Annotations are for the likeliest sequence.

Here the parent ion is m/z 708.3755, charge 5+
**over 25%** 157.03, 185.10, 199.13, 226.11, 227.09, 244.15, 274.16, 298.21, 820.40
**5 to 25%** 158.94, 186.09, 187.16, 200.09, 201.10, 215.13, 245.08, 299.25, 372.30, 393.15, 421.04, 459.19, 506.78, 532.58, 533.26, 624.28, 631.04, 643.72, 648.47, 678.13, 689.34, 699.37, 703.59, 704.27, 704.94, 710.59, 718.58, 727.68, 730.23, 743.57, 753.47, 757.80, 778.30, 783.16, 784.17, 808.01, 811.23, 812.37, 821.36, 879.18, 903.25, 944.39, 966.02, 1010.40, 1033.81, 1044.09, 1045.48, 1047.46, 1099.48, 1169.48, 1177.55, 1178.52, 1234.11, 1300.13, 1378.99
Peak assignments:
244.15: y2
372.30: y3
648.47: y5
820.40: y7
1177.55: y10
753.47: y13++
689.34: y17+++
808.01: y21+++
185.10: b2
298.21: b3
226.11: y2-H2O
157.03: a2
704.94: p-H2O^5
158.94: immonium W
821.36: y7 M+1
Putative IDs:
- ALLLTGDFSQAGNKGHHVWVTKDELGDYLKPK | probable, 90%
Precursor error: -0.1 ppm
Bond coverage: 10 of 31
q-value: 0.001
Observed mass: 3536.841 Da
Residues the ladder does not order: A1-L2, L4-A11, G12-G15, H16-W19, V20-K22, D23-L25, G26-D27, Y28-L29, P31-K32

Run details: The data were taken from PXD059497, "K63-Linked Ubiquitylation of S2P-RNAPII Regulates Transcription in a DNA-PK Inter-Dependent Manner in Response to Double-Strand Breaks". In terms of species, the sample is from Homo sapiens. Protease for the digest: trypsin. How were the spectra acquired? On Orbitrap Fusion Lumos, using HCD. Low-resolution MS/MS; allow 0.5 m/z on fragment masses.